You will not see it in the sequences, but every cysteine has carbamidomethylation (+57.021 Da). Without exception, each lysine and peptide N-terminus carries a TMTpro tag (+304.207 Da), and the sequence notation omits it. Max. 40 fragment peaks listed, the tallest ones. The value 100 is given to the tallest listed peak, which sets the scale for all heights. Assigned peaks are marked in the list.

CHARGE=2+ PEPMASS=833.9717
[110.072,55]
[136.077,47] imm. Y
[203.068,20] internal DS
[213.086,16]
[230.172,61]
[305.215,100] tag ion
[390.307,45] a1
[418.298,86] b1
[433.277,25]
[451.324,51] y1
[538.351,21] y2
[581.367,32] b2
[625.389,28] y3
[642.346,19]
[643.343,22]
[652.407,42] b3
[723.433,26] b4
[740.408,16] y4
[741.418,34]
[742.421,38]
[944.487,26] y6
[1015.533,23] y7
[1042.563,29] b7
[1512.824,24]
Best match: IYAAGFDSSK
Probability: 0.99
Mods: only the fixed ones
Calculated mass: 1665.9223 Da
Precursor error: +3.9 ppm
Cleavages seen: 8 of 9
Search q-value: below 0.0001
Species: Mus musculus

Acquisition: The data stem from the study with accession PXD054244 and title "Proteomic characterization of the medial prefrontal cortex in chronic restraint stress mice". Species sampled: Mus musculus. Experimental condition: material: medial prefrontal cortex. Proteins were digested with trypsin. Spectra were acquired on Orbitrap Fusion Lumos.